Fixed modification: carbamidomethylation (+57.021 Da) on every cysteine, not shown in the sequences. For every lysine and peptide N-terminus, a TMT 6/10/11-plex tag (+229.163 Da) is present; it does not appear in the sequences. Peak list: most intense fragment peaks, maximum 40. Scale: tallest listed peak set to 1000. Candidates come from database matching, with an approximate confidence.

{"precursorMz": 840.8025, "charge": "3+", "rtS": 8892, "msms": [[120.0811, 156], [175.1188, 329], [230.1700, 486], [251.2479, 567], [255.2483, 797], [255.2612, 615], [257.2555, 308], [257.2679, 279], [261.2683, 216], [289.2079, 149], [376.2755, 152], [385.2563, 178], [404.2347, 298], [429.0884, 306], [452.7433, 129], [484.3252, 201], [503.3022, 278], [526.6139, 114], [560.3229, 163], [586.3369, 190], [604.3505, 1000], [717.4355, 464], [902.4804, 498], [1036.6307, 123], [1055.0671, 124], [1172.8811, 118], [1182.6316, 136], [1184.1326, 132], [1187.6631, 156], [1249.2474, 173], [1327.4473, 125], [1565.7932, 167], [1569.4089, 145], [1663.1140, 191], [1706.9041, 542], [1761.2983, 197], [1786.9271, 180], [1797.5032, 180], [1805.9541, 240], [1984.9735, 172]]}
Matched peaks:
y1+ +R	175.1188
y3+ +PL	385.2563
y4+ +V	484.3252
y14+	1706.9041
y15++ +P	902.4804
b2+ +SS	404.2347
b3+ +V	503.3022
b4+ +T	604.3505
b5+ +I	717.4355
y15-NH3+	1786.9271
b4-H2O+	586.3369
a1+	289.2079
intact tag	230.1700
Ranking:
  SSVTIPPPECMLRPLEVPLR, 90%
Elemental formula: C109[13C]4H191N28[15N]O31S2 | Monoisotopic mass: 2519.3807 Da | Source protein: Alanine--glyoxylate aminotransferase (A0A3Q2FHK7) | Location: 40-59

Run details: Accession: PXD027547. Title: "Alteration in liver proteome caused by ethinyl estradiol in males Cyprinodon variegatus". The specimen is from Cyprinodon variegatus. Conditions of this sample: run type: fraction series; material: liver; sex: male; TMT mix: 5 ethinyl estradiol 100 ng/L pools and 5 solvent control (DMSO) pools; time: 7 days exposure. The proteins underwent trypsin digestion. Run on LTQ Orbitrap Elite.